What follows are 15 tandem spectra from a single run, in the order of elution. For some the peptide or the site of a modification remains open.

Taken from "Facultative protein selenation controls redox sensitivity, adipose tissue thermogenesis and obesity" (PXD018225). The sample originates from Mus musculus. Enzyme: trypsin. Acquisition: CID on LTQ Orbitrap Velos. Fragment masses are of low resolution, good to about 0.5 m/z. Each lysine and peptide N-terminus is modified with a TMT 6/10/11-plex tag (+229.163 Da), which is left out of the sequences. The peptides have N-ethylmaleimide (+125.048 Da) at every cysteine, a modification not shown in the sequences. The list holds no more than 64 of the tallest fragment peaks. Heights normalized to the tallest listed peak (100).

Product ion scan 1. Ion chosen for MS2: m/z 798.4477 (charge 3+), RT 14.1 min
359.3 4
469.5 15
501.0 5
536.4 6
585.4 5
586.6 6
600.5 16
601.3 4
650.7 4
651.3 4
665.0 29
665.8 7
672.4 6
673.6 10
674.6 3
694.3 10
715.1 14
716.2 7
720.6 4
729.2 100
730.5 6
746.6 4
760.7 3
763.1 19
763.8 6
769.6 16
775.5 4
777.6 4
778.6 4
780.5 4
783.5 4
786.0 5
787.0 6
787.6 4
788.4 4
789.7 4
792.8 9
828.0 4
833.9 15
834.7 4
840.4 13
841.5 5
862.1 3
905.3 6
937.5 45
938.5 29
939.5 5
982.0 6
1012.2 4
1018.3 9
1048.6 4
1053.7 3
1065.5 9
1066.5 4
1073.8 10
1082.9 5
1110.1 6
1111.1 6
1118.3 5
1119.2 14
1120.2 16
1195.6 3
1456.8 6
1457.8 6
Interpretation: STKPQAQEQPPASPEALR
Estimated confidence: confident
Mods: only the fixed ones
Formula: C98[13C]8H175N27[15N]2O33
Calculated mass: 2392.3116 Da
Precursor mass error: +4.0 ppm
Intensity explained: 54%
Protein match: Proline dehydrogenase 1, mitochondrial (Prodh, Q9WU79)
Residues whose order the peaks leave open: S1-K3, P4-A6, P11-A12, P14-E15, A16-L17
Annotation: b_9++ 729.2, y_9+ 937.5, y_9+ isotope 938.5, b_8++ 665.0, b_7++ 600.5, y_9++ 469.5, y_8+ 840.4, parent-H2O+++ 792.8, y_10+ 1065.5, b_15++ 1018.3, b_17++ 1110.1, b_6++ 536.4, y_6+ 672.4, b_9+ isotope 1457.8, b_9+ 1456.8, y_8+ isotope 841.5, y_5+ 585.4, b_10++ 777.6, b_3+ 775.5, y_3+ 359.3, y_10+ isotope 1066.5

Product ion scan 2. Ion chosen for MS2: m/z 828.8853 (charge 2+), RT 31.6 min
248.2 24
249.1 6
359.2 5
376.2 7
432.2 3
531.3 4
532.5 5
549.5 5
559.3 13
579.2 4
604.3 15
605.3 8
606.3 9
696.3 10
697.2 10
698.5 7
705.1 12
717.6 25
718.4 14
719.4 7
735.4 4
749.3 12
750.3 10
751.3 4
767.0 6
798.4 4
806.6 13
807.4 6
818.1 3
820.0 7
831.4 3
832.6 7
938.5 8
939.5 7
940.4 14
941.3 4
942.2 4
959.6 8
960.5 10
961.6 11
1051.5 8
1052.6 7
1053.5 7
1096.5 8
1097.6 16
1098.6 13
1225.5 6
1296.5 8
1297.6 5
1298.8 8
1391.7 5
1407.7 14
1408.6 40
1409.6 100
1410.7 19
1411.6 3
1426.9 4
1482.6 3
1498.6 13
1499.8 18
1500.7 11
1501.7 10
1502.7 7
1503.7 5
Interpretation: MAGIDDCYTSAR
Estimated confidence: leaning
Annotation: b_5+ 717.6, y_10-H2O++ 604.3, y_7+ 940.4, b_5+ isotope 718.4, y_11+ 1296.5, parent-H2O++ 820.0, b_6+ 832.6, y_10+ 1225.5, y_6-H2O+ 807.4, y_11+ isotope 1297.6, y_7+ isotope 941.3, y_5-H2O+ 579.2, b_11+ 1482.6, b_2+ 432.2

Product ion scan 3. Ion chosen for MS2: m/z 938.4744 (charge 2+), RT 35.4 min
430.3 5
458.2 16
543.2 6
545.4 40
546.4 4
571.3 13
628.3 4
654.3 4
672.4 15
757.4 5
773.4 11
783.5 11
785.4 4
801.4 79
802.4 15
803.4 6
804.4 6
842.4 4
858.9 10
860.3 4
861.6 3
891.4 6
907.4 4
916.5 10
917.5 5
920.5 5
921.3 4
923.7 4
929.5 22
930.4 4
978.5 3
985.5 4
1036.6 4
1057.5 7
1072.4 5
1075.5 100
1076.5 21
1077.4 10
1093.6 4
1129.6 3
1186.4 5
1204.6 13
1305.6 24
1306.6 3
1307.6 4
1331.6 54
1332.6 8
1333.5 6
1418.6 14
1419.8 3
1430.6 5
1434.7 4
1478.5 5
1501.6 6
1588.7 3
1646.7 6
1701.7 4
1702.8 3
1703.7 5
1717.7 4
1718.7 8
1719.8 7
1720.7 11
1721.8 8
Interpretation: CLTEPSSGSDVASIR
Estimated confidence: confident
Mods: only the fixed ones
Formula: C75[13C]4H131N20[15N]O29S
Calculated mass: 1874.9247 Da
Precursor mass error: +5.1 ppm
Intensity explained: 76%
Protein match: Very long-chain specific acyl-CoA dehydrogenase, mitochondrial (Acadvl, P50544)
Residues whose order the peaks leave open: S9-D10
Annotation: y_11+ 1075.5, b_4+ 801.4, b_10+ 1331.6, y_5+ 545.4, y_13+ 1305.6, parent-H2O++ 929.5, y_11+ isotope 1076.5, b_1+ 458.2, b_3+ 672.4, b_4+ isotope 802.4, y_14+ 1418.6, y_12+ 1204.6, b_2+ 571.3, b_4-H2O+ 783.5, a_4+ 773.4, b_10+ isotope 1332.6, y_11-H2O+ 1057.5, a_2+ 543.2, b_12+ 1501.6, y_8+ 804.4, y_9+ 891.4, b_7+ 1072.4, a_1+ 430.3, b_11+ 1430.6, y_5+ isotope 546.4, b_14+ 1701.7, b_6+ 985.5, b_3-H2O+ 654.3, b_14+ isotope 1702.8, y_13+ isotope 1306.6, b_13+ 1588.7, b_8+ 1129.6, y_10+ 978.5, y_14+ isotope 1419.8

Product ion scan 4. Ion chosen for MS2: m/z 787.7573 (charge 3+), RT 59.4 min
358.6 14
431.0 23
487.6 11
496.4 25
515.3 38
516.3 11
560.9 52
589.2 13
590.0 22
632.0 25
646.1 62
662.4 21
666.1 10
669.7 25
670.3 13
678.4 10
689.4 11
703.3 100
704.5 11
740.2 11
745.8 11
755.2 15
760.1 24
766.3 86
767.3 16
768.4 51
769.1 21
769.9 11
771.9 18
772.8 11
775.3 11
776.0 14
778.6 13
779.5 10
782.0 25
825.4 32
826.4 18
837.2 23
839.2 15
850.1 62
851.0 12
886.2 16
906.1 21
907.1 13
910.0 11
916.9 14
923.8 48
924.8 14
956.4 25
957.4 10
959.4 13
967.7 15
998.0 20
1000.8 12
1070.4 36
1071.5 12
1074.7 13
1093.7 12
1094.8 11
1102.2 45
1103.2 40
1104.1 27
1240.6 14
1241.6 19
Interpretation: KEFQEGLNMYFPGVSR as its M+1 isotope
Estimated confidence: confident
Mods: only the fixed ones
Formula: C102[13C]8H168N24[15N]2O29S
Calculated mass: 2359.2400 Da
Intensity explained: 44%
Protein match: Cholinesterase (Bche, Q03311)
Residues whose order the peaks leave open: K1-Q4, G6-L7, P12-G13, V14-S15
Annotation: b_8++ 703.3, b_10++ 850.1, b_7++ 646.1, b_5++ 560.9, b_9++ 768.4, b_11++ 923.8, y_5+ 515.3, y_9+ 1070.4, y_7+ 825.4, b_4++ 496.4, y_8+ 956.4, y_6+ 662.4, y_7+ isotope 826.4, y_11+ 1240.6, y_9+ isotope 1071.5, b_15++ 1093.7, b_13++ 1000.8, y_5+ isotope 516.3, y_8+ isotope 957.4

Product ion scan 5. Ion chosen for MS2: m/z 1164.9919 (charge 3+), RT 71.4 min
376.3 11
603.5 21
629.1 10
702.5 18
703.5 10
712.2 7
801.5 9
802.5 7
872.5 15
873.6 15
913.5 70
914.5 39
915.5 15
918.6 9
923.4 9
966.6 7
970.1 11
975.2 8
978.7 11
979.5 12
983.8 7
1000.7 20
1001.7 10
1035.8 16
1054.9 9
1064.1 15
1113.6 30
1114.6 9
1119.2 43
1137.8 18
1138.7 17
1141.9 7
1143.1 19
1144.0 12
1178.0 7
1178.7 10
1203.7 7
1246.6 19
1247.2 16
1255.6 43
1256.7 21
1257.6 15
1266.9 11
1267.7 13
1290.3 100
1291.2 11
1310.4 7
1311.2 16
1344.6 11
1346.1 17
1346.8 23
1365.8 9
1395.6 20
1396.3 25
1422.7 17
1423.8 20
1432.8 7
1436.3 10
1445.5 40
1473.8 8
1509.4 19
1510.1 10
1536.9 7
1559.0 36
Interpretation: RLEVADGGLDSAELATQ[Deamidated]LGVEHQAVVGAVK as its M+1 isotope
Estimated confidence: fairly confident
Mods: deamidation on Q17
Formula: C146[13C]8H257N39[15N]2O50
Calculated mass: 3490.9037 Da
Intensity explained: 67%
Residues whose order the peaks leave open: R1-E3, V4-D6, G7-D10, S11-Q17
Annotation: y_24++ 1290.3, b_6+ 913.5, y_20++ 1119.2, b_10+ 1255.6, b_26++ 1445.5, b_29++ 1559.0, b_20++ 1113.6, y_4+ 603.5, b_10+ isotope 1256.7, y_8+ 1000.7, y_27-H2O++ 1423.8, b_25++ or b_12-H2O+ 1395.6, b_22++ 1246.6, b_28++ 1509.4, y_9+ 1137.8, y_5+ 702.5, y_12+ 1422.7, b_24++ 1346.1, b_18++ 1035.8, y_7+ 872.5, b_19++ 1064.1, b_17++ 979.5, b_17-H2O++ 970.1, y_1+ 376.3, y_10+ 1266.9, y_5+ isotope 703.5, y_8+ isotope 1001.7, b_26-H2O++ 1436.3, y_11+ 1365.8, y_6+ 801.5, b_27++ 1473.8, y_12++ 712.2, y_17-H2O++ 966.6, b_21++ 1178.0, y_27++ 1432.8

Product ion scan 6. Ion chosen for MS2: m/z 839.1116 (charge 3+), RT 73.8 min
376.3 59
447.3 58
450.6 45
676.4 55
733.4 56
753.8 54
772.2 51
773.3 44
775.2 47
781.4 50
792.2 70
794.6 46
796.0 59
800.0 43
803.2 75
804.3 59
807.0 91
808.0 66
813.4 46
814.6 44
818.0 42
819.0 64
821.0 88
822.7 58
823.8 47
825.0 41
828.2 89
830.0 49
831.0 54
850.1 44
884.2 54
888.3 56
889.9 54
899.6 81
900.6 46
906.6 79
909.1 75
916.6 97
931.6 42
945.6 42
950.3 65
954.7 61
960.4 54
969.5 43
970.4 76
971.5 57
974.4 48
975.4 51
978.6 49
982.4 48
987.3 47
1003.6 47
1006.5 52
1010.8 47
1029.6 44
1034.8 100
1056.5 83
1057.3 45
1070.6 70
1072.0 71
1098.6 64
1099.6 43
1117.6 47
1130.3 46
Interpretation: LAVWEAAQN[Deamidated]GTDEGPEGLAK
Estimated confidence: leaning
Close rivals: LAVWEAAQ[Deamidated]NGTDEGPEGLAK (doubtful)
The peaks do not settle the modification site.
Annotation, taking the likeliest candidate: b_6+ 899.6, y_16++ 909.1, b_19++ 1070.6, b_8+ 1098.6, y_1+ 376.3, y_2+ 447.3, b_17++ 978.6, y_7+ 900.6, y_8+ 1029.6, b_8+ isotope 1099.6

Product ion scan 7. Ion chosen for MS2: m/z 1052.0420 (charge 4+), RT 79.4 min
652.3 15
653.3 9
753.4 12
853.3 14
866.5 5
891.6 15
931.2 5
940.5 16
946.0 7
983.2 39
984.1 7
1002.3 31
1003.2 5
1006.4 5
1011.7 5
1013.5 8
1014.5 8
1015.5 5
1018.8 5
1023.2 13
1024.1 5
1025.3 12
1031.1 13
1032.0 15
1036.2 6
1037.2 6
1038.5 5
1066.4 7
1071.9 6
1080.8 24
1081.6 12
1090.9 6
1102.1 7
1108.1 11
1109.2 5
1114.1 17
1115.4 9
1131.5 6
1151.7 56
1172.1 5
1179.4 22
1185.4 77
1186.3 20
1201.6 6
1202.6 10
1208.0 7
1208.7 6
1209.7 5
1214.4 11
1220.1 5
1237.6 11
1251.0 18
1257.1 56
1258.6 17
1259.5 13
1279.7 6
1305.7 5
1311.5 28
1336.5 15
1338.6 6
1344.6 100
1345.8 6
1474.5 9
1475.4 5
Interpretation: EHSLIKPYQGVGSSSMPLWDFQGSTM[Oxidation]LTSQYVR as its M+1 isotope
Estimated confidence: fairly confident
Mods: oxidation on M26
Formula: C182[13C]8H293N45[15N]2O56S2
Calculated mass: 4203.1175 Da
Intensity explained: 43%
Residues whose order the peaks leave open: E1-M16, P17-D20, F21-Q22, S29-Q30, Y31-R33
Annotation: b_18++ or b_28+++ 1185.4, b_27+++ 1151.7, b_30+++ 1257.1, b_22+++ 983.2, b_23+++ 1002.3, b_16++ 1080.8, y_11+ 1258.6, b_20++ 1336.5, y_5+ 652.3, b_24+++ 1031.1, y_17++ 1023.2, y_11+ isotope 1259.5, y_6+ 753.4, y_8+ 1013.5, y_10+ 1201.6, y_7+ 866.5

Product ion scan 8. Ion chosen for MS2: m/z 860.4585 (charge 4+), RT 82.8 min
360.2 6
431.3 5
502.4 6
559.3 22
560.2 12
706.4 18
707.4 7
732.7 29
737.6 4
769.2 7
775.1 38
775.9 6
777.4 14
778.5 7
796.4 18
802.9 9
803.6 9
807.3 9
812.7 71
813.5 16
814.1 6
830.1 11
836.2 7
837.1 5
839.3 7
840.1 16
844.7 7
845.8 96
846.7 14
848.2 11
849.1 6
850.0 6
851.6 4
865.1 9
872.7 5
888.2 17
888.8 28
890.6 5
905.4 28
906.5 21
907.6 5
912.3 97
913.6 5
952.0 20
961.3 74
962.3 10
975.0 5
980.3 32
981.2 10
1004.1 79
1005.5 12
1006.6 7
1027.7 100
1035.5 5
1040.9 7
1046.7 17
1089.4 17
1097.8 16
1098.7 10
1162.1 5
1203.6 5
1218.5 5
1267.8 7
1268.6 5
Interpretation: N[Deamidated]HGVVMPDANKENTLNQLVGAAFGAAGQR
Estimated confidence: leaning
Close rivals: NHGVVMPDANKEN[Deamidated]TLNQLVGAAFGAAGQR (doubtful); NHGVVMPDANKENTLN[Deamidated]QLVGAAFGAAGQR (doubtful); NHGVVMPDAN[Deamidated]KENTLNQLVGAAFGAAGQR (doubtful)
The peaks do not settle the modification site.
Protein match: Methylmalonate-semialdehyde/malonate-semialdehyde dehydrogenase [acylating], mitochondrial (Aldh6a1, Q9EQ20)
Annotation, taking the likeliest candidate: b_22+++ 912.3, b_19+++ 845.8, b_18+++ 812.7, b_17+++ 775.1, b_24+++ 980.3, y_10+ 905.4, y_6+ 559.3, y_7+ 706.4, b_21+++ 888.2, b_16++ 1097.8, y_8+ 777.4, b_19++ 1267.8, y_17++ 844.7, y_7+ isotope 707.4, y_5+ 502.4, y_3+ 360.2, y_4+ 431.3, b_14-H2O++ 975.0

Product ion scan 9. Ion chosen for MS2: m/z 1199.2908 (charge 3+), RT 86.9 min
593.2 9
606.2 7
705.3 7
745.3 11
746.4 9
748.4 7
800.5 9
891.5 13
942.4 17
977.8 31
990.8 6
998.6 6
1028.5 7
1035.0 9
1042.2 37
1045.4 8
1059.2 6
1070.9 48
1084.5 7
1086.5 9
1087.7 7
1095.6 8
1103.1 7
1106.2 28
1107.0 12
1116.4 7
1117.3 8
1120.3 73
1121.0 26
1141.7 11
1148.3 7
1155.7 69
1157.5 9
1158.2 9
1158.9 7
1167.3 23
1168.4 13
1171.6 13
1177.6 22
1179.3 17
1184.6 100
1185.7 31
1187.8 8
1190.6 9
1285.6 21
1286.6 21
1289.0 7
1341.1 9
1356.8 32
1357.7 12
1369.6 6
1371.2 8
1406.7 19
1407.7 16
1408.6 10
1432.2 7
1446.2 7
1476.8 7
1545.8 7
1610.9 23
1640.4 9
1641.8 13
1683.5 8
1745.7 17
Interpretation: SPSWISASMTEPLEHAEGVATPPVGEVTEK as its M+1 isotope
Estimated confidence: confident
Mods: only the fixed ones
Formula: C153[13C]8H254N36[15N]2O52S
Calculated mass: 3593.8329 Da
Intensity explained: 59%
Protein match: A-kinase anchor protein 12 (Akap12, Q9WTQ5)
Residues whose order the peaks leave open: S1-I5, S6-S8, M9-E11, P12-E14, P22-V24, G25-E26, E29-K30
Annotation: y_9+ 1184.6, b_19++ 1120.3, b_20++ 1155.7, b_18++ 1070.9, b_17++ 1042.2, y_11+ 1356.8, b_16++ 977.8, y_9+ isotope 1185.7, y_10+ isotope 1286.6, y_10+ 1285.6, b_11+ 1406.7, b_15++ 942.4, b_14+ 1745.7, b_11+ isotope 1407.7, y_6+ 891.5, y_14+ 1641.8, y_11+ isotope 1357.7, b_5+ 800.5, b_8+ 1045.4, y_19++ 1095.6, b_28++ 1545.8, y_3+ 606.2, y_4+ 705.3

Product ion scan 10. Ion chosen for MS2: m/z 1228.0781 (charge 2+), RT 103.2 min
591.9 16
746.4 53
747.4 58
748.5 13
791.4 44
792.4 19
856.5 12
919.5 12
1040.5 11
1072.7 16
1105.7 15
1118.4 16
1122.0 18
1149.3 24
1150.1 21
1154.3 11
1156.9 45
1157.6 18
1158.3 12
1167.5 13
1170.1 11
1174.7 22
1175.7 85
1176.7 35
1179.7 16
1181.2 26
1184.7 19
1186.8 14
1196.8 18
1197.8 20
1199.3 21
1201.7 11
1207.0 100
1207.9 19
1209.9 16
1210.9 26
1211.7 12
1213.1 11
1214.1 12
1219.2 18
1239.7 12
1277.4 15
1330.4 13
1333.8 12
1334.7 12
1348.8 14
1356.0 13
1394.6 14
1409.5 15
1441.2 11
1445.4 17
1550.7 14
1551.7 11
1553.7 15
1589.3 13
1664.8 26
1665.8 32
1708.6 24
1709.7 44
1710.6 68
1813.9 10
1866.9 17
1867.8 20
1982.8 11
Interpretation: EDDSDLCFN[Deamidated]WEPWSK
Estimated confidence: doubtful
Close rivals: EDDSDLCFNWEPWSK as its M+1 isotope (doubtful)
Deamidation and a 13C precursor both add about 1 Da.
Annotation, taking the likeliest candidate: y_4+ 746.4, b_11+ 1709.7, b_5+ 791.4, y_10+ isotope 1665.8, y_10+ 1664.8, y_12+ isotope 1867.8, b_5+ isotope 792.4, parent-H2O++ 1219.2, y_12+ 1866.9, b_9+ 1394.6, y_9+ 1551.7

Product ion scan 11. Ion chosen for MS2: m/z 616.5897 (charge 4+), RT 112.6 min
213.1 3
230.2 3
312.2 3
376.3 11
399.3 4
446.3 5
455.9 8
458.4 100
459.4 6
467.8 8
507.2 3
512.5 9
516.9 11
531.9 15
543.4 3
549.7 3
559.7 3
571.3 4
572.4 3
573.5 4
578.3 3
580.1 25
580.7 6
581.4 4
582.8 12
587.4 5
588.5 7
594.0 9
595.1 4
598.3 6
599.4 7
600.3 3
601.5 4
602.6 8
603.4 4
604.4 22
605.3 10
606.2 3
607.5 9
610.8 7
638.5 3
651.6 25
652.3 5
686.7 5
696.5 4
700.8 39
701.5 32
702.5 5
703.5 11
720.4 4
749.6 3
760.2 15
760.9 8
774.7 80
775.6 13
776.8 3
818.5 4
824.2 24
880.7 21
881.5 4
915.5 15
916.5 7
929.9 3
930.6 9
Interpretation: HGYPLILYDVFPDVCK as its M+1 isotope
Estimated confidence: confident
Mods: only the fixed ones
Formula: C112[13C]8H178N22[15N]2O29S
Calculated mass: 2461.3121 Da
Intensity explained: 54%
Protein match: 3-hydroxyisobutyrate dehydrogenase, mitochondrial (Hibadh, Q99L13)
Residues whose order the peaks leave open: H1-L7
Annotation: y_5++ 458.4, b_11++ 774.7, b_10++ 700.8, b_9++ 651.6, y_2+ 604.4, b_13++ 880.7, y_6++ 531.9, y_5+ 915.5, y_3+ 703.5, y_1+ 376.3, y_2+ isotope 605.3, b_8++ 594.0, b_7++ 512.5, y_5+ isotope 916.5, y_9++ 720.4, y_4+ 818.5

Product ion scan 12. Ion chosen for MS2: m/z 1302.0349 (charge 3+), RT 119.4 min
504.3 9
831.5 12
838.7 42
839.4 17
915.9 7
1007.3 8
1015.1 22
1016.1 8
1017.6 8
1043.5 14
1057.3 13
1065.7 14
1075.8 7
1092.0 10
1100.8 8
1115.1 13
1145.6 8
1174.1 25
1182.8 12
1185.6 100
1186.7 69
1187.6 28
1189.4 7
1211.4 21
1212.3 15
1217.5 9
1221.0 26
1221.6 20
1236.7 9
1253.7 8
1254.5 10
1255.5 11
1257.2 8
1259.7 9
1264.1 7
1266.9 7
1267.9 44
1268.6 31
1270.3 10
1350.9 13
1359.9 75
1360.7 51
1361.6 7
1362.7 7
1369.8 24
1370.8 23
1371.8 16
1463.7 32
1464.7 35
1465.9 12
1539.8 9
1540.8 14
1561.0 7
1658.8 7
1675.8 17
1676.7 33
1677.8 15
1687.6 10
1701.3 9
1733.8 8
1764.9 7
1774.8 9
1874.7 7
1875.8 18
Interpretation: KNWEEFGNPDGPQATSFGIALPAWIVDQK as its M+1 isotope
Estimated confidence: leaning
Close rivals: KNWEEFGN[Deamidated]PDGPQATSFGIALPAWIVDQK (doubtful)
Deamidation and a 13C precursor both add about 1 Da.
Protein match: Translocation protein SEC63 homolog (Sec63, Q8VHE0)
Annotation, taking the likeliest candidate: y_8+ 1185.6, b_21++ 1359.9, y_8+ isotope 1186.7, b_19++ 1267.9, b_10++ 838.7, b_8+ 1463.7, y_22-H2O++ 1268.6, y_21++ 1221.0, b_17-NH3++ or b_17-H2O++ 1174.1, y_10+ 1369.8, y_10+ isotope 1370.8, b_14++ 1015.1, b_10+ 1675.8, b_15++ 1065.7, b_21-H2O++ 1350.9, y_19++ 1115.1, b_17++ 1182.8, y_5+ 831.5, y_12+ 1539.8, y_2+ 504.3, y_6+ 1017.6, b_5+ 1145.6, b_12++ 915.9

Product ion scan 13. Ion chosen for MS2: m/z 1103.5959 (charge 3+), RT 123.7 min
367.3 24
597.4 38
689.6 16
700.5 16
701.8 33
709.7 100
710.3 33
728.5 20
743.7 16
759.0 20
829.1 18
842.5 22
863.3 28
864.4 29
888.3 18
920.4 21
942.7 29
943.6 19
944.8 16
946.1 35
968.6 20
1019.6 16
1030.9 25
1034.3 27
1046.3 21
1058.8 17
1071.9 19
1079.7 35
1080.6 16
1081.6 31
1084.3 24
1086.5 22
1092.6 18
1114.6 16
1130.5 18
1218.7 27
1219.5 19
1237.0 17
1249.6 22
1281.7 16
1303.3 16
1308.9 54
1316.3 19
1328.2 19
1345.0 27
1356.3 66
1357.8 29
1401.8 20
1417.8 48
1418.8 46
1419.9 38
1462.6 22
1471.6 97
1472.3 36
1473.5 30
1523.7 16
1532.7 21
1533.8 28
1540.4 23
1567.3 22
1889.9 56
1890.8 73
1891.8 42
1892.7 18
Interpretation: HPLDEVN[Deamidated]LASCQLDPAGLHTLMPVLLR as its M+1 isotope
Estimated confidence: tentative
Close rivals: HPLDEVNLASCQLDPAGLHTLMPVLLR as its M+2 isotope (doubtful); HPLDEVNLASCQ[Deamidated]LDPAGLHTLMPVLLR as its M+1 isotope (doubtful)
Deamidation and a 13C precursor both add about 1 Da.
Protein match: NLR family member X1 (Nlrx1, Q3TL44)
Annotation, taking the likeliest candidate: y_13++ 709.7, y_26++ 1471.6, b_14+ 1890.8, b_22++ 1356.3, y_23++ 1308.9, y_13+ 1417.8, y_13+ isotope 1418.8, b_14+ isotope 1891.8, y_5+ 597.4, b_14++ 946.1, y_9+ 1079.7, y_6-H2O+ 710.3, y_8+ 942.7, b_1+ 367.3, b_26++ 1567.3, y_11+ 1249.6, y_14+ 1532.7, b_6+ 920.4, y_6+ 728.5, y_8+ isotope 943.6, b_8-H2O+ 1130.5, b_17++ 1058.8, y_13-H2O++ 700.5, b_21-H2O++ 1281.7

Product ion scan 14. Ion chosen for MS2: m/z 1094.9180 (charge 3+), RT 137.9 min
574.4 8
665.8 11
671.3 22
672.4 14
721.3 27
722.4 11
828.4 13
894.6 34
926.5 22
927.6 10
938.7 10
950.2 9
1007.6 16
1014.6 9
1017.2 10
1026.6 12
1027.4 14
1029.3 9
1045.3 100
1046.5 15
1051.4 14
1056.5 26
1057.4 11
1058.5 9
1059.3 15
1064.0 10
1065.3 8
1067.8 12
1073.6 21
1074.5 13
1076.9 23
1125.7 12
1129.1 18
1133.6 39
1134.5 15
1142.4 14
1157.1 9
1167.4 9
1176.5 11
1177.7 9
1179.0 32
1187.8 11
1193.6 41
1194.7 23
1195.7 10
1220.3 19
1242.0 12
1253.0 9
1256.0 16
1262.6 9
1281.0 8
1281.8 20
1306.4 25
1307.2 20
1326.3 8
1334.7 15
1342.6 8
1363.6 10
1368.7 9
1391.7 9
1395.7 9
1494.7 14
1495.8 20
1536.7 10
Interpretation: GDIGVPGTPGLPGFPGVSGPPGITGFPGFTGSR as its M+1 isotope
Estimated confidence: tentative
Annotation: y_22++ 1045.3, b_11+ 1193.6, y_19++ 894.6, y_25++ or b_24++ 1179.0, y_7+ 721.3, y_28++ 1306.4, b_11+ isotope 1194.7, b_5+ 671.3, b_8+ 926.5, b_14+ 1494.7, y_10+ 1026.6, y_7+ isotope 722.4, b_8+ isotope 927.6

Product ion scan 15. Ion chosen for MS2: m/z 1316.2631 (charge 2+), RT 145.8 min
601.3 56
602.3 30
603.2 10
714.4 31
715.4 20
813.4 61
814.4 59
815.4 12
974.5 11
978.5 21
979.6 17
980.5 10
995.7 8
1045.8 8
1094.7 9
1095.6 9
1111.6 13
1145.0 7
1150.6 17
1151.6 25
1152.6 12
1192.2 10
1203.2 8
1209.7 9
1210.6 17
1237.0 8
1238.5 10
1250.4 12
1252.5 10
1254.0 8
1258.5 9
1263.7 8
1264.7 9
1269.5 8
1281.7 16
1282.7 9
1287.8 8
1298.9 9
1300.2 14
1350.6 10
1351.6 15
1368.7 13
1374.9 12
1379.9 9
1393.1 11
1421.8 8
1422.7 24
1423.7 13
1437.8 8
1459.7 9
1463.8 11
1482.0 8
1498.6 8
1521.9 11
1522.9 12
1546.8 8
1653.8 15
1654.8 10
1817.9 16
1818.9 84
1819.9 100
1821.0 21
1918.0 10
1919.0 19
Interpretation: QQ[Deamidated]DIVPSLVASIGDTTSSLLK
Estimated confidence: leaning
Close rivals: Q[Deamidated]QDIVPSLVASIGDTTSSLLK (doubtful); QQDIVPSLVASIGDTTSSLLK as its M+1 isotope (doubtful)
Deamidation and a 13C precursor both add about 1 Da.
Protein match: Intermembrane lipid transfer protein VPS13C (Vps13c, Q8BX70)
Annotation, taking the likeliest candidate: y_7+ 978.5, b_9+ 1210.6, y_9+ 1150.6, y_7+ isotope 979.6, y_16+ 1817.9, b_10+ 1281.7, b_11-NH3+ 1351.6, b_14+ 1653.8, b_8+ 1111.6, b_11+ 1368.7, b_13-NH3+ isotope 1522.9, b_12-H2O+ 1463.8, b_13-NH3+ 1521.9, b_14+ isotope 1654.8, y_11+ 1350.6, b_10+ isotope 1282.7, b_10-NH3+ 1264.7, y_10+ 1263.7, b_12+ 1482.0, y_12+ 1421.8